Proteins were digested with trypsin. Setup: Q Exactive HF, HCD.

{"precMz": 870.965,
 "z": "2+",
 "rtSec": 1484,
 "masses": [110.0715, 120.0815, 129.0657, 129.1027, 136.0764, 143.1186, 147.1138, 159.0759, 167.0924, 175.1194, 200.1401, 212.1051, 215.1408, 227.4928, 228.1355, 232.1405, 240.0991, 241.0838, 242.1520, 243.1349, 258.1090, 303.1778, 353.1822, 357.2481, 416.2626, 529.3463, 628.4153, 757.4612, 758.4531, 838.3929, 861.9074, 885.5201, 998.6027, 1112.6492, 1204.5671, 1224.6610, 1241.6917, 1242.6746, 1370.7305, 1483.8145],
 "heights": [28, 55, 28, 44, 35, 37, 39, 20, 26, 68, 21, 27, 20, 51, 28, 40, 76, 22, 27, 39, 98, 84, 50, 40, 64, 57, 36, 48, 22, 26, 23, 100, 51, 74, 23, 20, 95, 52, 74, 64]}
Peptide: EQLEENLQEVIIAGR
Estimated probability: 0.99
Elemental formula: C74H125N21O27
Calculated mass: 1739.9054 Da
Backbone bonds with an ion: 13 of 14
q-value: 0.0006
Measured neutral mass: 1739.915 Da
Interpreted peaks: internal-AG 129.0657 | y1 175.1194 | internal-NL-CO 200.1401 | internal-LE-CO 215.1408 | internal-NL 228.1355 | y2 232.1405 | b2-H2O 240.0991 | b2-NH3 241.0838 | internal-QL 242.1520 | internal-LE 243.1349 | b2 258.1090 | y3 303.1778 | b3-H2O 353.1822 | y4 416.2626 | y5 529.3463 | y6 628.4153 | y7 757.4612 | b7-H2O 838.3929 | y8 885.5201 | y9 998.6027 | y10 1112.6492 | y11-NH3 1224.6610 | y11 1241.6917 | y12 1370.7305 | y13 1483.8145